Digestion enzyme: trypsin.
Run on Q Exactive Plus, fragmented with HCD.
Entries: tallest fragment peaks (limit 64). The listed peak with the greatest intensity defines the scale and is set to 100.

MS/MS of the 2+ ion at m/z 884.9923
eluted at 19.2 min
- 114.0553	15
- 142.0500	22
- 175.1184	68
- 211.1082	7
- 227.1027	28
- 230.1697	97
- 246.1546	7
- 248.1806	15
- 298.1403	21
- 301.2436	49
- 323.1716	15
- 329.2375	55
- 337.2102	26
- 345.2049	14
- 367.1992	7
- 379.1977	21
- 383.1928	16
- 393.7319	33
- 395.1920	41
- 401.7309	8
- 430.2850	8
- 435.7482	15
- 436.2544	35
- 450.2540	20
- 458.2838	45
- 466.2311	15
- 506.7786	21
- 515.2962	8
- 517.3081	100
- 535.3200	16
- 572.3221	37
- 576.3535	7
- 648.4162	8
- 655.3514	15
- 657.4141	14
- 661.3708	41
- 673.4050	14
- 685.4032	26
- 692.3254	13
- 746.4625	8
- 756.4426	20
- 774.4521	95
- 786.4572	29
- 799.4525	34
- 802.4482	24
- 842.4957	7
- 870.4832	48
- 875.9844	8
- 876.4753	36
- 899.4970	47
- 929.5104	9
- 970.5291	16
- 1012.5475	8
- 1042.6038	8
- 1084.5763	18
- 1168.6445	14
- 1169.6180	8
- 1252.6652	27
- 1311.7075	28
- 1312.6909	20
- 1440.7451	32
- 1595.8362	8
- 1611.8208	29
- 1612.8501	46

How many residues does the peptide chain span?
It contains 16 residues.

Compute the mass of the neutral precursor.
1767.970 Da, i.e. (m/z − 1.00728) × 2.

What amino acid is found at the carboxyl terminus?
Residue: arginine (R).

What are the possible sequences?
* [+229.1629]-VEGGINAPLGDTVAAR (0.99)

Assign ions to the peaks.
y1 175.1184
cleaved tag 230.1697
y2 246.1546
a1 301.2436
b1 329.2375
PLGD internal 383.1928
y8++ 401.7309
a2 430.2850
y9++ 450.2540
b2 458.2838
b3 515.2962
y5 517.3081
b4 572.3221
a5 657.4141
b5 685.4032
b6 799.4525
y8 802.4482
a7 842.4957
b7 870.4832
prec-H2O++ 875.9844
prec-NH3++ 876.4753
y9 899.4970
y10 970.5291
y11 1084.5763
b11 1252.6652
y14 1311.7075
y15 1440.7451

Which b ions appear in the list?
b1, b2, b3, b4, b5, b6, b7 and b11.

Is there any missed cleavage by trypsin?
None were missed.